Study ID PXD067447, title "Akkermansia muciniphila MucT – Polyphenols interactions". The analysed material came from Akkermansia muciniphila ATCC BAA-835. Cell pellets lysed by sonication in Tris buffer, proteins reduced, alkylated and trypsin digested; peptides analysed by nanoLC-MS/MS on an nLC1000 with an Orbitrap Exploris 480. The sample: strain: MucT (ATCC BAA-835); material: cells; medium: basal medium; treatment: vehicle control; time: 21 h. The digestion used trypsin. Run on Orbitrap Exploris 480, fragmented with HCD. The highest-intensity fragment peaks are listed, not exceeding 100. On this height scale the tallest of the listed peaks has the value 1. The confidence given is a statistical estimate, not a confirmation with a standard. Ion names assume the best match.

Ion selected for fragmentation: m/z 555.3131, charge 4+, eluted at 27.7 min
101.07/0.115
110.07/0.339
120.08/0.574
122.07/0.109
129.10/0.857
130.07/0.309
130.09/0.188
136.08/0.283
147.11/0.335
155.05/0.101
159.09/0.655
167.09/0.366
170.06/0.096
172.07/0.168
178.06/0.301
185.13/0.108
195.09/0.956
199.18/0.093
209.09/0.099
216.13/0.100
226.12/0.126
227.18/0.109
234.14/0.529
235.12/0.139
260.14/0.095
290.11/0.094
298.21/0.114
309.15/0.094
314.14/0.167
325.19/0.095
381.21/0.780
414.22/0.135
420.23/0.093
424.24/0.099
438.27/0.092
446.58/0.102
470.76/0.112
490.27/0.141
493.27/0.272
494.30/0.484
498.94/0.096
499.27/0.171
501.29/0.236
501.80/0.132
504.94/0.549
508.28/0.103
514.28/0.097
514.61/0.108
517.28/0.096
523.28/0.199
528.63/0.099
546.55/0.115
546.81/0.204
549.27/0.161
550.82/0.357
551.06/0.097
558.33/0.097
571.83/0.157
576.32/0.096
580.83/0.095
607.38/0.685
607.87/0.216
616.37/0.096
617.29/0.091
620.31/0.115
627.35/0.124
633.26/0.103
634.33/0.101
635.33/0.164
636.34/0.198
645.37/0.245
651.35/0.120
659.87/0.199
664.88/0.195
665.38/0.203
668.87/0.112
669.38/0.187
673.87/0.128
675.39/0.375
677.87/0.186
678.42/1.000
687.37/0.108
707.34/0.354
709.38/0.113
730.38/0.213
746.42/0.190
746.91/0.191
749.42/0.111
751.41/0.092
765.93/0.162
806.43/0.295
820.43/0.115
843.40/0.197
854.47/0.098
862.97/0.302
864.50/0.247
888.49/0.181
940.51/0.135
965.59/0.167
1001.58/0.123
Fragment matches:
- 147.11: y1 +K
- 234.14: y2 +S
- 381.21: y3 +F
- 494.30: y4 +I
- 607.38: y5 +L
- 678.42: y6 +A
- 864.50: y7 +W
- 675.39: y17^3+
- 195.09: b2 +GH
- 617.29: b5 +HER
- 309.15: b5^2+
- 730.38: b6 +L
- 414.22: b7^2+ +P
- 940.51: b8 +L
- 470.76: b8^2+
- 627.35: b11^2+ +KGQ
- 677.87: b12^2+ +T
- 514.28: b13^3+ +W
- 806.43: b14^2+ +A
- 862.97: b15^2+ +L
- 129.10: y1-H2O
- 130.09: y1-NH3
- 216.13: y2-H2O
- 424.24: y7-NH3^2+
- 314.14: b3-H2O
- 668.87: b12-H2O^2+
- 854.47: b15-NH3^2+
- 167.09: a2
- 551.06: parent-NH3^4+
- 185.13: int(AL)
- 199.18: int(LI-CO)
- 227.18: int(LI)
- 298.21: int(ALI)
- 101.07: imm. Q
- 110.07: imm. H
- 120.08: imm. F
- 159.09: imm. W
Candidate: GHHERLPLKGQTWALIFSK
P(correct): 0.99
Mass error: +2.8 ppm | Share of listed intensity explained: 53% | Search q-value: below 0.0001 | Protein's organism: Akkermansia muciniphila | Measured neutral mass: 2217.223 Da | Order taken from the database: G1-H2, H3-R5, K9-Q11
Probable second peptide in the scan: GNYDLVLDKSAQALR (3+), giving b2 172.07, y5 558.33, y6 645.37, y8 888.49, y9 1001.58